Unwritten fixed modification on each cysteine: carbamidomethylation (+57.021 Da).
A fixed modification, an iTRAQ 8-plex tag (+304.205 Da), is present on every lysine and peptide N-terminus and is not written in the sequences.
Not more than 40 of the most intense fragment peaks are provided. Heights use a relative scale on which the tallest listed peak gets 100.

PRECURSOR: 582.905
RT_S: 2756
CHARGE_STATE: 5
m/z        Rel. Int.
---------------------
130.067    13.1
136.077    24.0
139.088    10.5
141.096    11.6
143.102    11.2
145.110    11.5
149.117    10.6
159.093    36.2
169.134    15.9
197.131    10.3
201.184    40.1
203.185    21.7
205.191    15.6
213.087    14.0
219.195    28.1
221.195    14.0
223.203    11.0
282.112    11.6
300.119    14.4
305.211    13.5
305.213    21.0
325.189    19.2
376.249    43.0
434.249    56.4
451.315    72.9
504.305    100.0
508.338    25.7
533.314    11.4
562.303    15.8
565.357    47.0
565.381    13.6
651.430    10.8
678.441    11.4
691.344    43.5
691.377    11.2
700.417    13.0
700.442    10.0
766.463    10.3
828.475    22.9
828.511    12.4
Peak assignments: 159.093 [imm. W] | 213.087 [internal PD] | 300.119 [internal PDS] | 305.211 [whole tag] | 376.249 [b1] | 451.315 [y1] | 504.305 [b2] | 508.338 [y2] | 565.357 [y3] | 678.441 [y4] | 700.417 [b4] | 828.475 [b5]
Hits: {"AQPVQVAEGSEPDSFWEALGGK": "90%"}
Formula: C116[13C]14H200N32[15N]2O41
Share of listed intensity explained: 45%
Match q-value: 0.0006

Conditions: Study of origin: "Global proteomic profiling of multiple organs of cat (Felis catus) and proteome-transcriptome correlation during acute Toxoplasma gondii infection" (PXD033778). This one is from Felis catus. Experimental condition: time: 7 days post-infection. Digestion: trypsin. Run on TripleTOF 5600.